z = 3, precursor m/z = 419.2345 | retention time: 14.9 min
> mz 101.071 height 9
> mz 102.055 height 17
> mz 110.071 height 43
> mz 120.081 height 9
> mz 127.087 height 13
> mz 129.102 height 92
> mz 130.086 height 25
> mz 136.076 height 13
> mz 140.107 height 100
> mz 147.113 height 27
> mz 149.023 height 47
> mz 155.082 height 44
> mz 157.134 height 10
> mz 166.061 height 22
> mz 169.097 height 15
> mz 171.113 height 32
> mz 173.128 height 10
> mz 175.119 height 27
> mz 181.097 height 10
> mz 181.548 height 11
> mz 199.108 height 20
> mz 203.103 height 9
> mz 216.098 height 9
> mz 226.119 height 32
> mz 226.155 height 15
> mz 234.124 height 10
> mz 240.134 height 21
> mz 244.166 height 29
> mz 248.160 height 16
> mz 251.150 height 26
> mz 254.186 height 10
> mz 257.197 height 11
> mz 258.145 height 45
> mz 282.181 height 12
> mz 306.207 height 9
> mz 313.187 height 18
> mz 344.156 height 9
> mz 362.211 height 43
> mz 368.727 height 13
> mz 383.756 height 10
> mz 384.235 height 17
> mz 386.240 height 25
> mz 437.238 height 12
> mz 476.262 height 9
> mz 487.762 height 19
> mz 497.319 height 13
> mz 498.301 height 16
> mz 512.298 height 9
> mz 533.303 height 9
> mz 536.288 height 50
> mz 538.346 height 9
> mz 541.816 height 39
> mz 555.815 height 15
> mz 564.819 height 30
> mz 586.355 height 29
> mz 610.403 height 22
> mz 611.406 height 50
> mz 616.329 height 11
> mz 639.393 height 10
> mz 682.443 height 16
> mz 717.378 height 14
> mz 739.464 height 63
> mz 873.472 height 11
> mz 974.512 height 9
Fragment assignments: 258.145 is y3 | 386.240 is y4 | 873.472 is y8 | 437.238 is y8++ | 974.512 is y9 | 487.762 is y9++ | 536.288 is y10++ | 282.181 is b2 | 240.134 is y3-H2O | 313.187 is y6-H2O++ | 157.134 is a1 | 254.186 is a2 | 102.055 is imm(E)
Best match: K[Propionyl]PTTEEKKPAA (0.90)
Mods: propionylation on K1
Bonds covered: 5 of 10
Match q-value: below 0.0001
Species: Homo sapiens
Order taken from the database: T4-K7, P9-A11

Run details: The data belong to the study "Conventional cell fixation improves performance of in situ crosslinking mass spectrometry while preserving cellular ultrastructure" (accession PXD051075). The study's record names Escherichia coli and Homo sapiens. The sample: strain: A549; material: cells; treatment: no fixation; dose: 1 mM labeling reagent; time: 30 min labeling; medium: Ham's F-12K with 10% FBS. The protein sample was treated with trypsin for digestion. Instrument and fragmentation method: Orbitrap Eclipse, HCD.